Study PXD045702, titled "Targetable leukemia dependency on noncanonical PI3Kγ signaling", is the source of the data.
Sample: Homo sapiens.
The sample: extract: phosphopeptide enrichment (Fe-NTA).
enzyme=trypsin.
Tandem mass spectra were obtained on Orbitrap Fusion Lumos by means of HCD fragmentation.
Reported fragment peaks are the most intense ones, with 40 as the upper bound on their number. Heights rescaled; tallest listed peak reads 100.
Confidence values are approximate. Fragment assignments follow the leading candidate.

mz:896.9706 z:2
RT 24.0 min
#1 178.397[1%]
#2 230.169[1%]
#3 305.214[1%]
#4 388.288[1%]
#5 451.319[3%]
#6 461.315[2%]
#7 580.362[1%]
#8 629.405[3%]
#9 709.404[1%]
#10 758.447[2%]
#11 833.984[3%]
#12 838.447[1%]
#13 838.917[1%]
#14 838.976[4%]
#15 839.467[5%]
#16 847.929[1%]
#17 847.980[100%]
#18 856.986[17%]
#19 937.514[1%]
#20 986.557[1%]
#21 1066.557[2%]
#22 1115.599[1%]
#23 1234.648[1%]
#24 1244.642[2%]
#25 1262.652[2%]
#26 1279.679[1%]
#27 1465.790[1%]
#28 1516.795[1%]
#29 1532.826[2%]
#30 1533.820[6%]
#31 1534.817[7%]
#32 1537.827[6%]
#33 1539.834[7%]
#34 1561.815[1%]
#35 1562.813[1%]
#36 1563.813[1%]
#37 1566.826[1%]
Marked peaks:
451.319,y1 +K[TMTpro]
580.362,y2 +E
709.404,y3 +E
838.447,y4 +E
937.514,y5 +V
1066.557,y6 +E
461.315,b1 +[TMTpro]-R
1234.648,y8-H3PO4
629.405,b3-H3PO4
758.447,b4-H3PO4
986.557,b6-H3PO4
1115.599,b7-H3PO4
1244.642,b8-H3PO4
847.980,precursor-H3PO4++
305.214,cleaved tag
Possible identities:
  [TMTpro]-RVS[Phospho]EVEEEK[TMTpro] (very strong, 99%)
Mods: a TMTpro tag on the N-terminus, phosphorylation on S3 and a TMTpro tag on K9 | Formula: C61[13C]14H128N15[15N]4O28P | Error: +0.1 ppm | Matched intensity: 62% | Backbone bonds with an ion: 7 of 8 | From protein: U4/U6.U5 tri-snRNP-associated protein 1 (SART1, O43290) | Protein positions: 446-454 | Species: Homo sapiens | Neutral mass: 1791.927 Da | Residues whose order the peaks leave open: V2-S3